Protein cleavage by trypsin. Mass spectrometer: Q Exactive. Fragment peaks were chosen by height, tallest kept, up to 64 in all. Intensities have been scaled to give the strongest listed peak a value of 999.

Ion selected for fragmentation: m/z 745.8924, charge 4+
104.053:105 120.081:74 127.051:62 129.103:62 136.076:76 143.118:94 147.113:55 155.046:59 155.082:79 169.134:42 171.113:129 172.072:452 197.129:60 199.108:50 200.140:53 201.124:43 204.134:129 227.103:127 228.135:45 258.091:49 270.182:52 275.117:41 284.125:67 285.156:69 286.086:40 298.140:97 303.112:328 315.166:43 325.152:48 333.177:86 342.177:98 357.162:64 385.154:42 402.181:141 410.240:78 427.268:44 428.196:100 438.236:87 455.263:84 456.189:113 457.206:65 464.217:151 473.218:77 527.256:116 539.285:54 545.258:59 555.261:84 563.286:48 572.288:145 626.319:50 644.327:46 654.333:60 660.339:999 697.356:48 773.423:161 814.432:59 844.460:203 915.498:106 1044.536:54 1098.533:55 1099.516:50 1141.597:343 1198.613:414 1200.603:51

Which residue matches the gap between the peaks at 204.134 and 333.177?
Difference 129.043, in line with glutamate (E) (residue mass 129.043).

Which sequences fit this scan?
GNMVAVVTDGTAVLGLGNIGPEAALPVMEGK
How sure: secure

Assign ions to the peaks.
147.113: y1
204.134: y2
333.177: y3
464.217: y4
563.286: y5
660.339: y6
773.423: y7
844.460: y8
915.498: y9
1044.536: y10
1141.597: y11
1198.613: y12
172.072: b2
303.112: b3
402.181: b4
473.218: b5
572.288: b6
129.103: y1-H2O
315.166: y3-H2O
155.046: b2-NH3
286.086: b3-NH3
385.154: b4-NH3
456.189: b5-NH3
555.261: b6-NH3
654.333: b7-NH3
1098.533: b12-H2O
1099.516: b12-NH3
275.117: a3
143.118: VA-CO internal
155.082: GP internal
169.134: PV-CO internal
171.113: VA internal
197.129: PV internal
199.108: PE-CO internal
200.140: NI-CO internal
201.124: VT internal
227.103: PE internal
228.135: NI internal
270.182: VAV internal
284.125: GPE internal
285.156: LGN internal
298.140: PEA internal
342.177: GLGN internal
104.053: Imm-M

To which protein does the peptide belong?
Bifunctional malic/malolactic enzyme (ytsJ, O34962), residues 61 to 91.